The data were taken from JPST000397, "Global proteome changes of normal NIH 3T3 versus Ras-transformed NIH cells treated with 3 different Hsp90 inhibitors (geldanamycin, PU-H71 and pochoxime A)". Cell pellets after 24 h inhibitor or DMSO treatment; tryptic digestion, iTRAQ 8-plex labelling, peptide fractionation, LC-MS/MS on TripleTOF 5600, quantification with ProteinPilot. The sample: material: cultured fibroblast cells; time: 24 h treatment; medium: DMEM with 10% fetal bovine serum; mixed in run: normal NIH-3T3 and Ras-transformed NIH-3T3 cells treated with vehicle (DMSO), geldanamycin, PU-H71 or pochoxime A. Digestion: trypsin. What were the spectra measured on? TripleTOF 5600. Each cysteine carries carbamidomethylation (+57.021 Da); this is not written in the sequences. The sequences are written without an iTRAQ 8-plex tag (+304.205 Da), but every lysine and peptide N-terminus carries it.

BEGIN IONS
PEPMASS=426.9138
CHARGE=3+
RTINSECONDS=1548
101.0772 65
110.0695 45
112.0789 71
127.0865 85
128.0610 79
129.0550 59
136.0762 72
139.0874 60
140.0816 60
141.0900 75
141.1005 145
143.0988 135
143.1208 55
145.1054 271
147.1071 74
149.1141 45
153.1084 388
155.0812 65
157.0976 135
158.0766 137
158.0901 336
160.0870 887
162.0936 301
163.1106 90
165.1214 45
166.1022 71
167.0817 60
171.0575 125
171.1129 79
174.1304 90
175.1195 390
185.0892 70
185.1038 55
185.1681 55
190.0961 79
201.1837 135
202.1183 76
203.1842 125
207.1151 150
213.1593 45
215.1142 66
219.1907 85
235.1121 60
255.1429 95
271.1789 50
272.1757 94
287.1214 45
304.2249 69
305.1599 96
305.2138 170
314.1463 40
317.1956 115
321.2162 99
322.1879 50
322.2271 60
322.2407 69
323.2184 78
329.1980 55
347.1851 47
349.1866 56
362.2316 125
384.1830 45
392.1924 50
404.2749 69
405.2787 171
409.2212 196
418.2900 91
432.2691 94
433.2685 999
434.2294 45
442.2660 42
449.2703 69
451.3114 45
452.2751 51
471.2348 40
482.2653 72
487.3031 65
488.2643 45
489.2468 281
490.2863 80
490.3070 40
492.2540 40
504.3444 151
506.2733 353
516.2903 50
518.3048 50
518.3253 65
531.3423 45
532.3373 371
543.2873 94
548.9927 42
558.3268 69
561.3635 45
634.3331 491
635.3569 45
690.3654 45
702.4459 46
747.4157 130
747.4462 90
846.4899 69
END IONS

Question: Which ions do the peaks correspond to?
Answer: 175.1195 y1 +R, 322.1879 y2 +F, 409.2212 y3 +S, 506.2733 y4 +P, 634.3331 y6 +GA, 747.4157 y7 +L, 846.4899 y8 +V, 433.2685 b1 +Q, 532.3373 b2 +V, 702.4459 b4 +LG, 158.0901 y1-NH3, 305.1599 y2-NH3, 392.1924 y3-NH3, 488.2643 y4-H2O, 489.2468 y4-NH3, 405.2787 a1, 504.3444 a2, 305.2138 whole tag

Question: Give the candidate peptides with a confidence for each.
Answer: QVLGAPSFR, 0.90

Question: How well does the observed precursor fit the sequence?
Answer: By calculation the m/z is 426.9206, which means an error of -15.9 ppm.

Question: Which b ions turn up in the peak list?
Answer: b1, b2 and b4.

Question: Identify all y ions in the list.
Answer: y1, y2, y3, y4, y6, y7 and y8.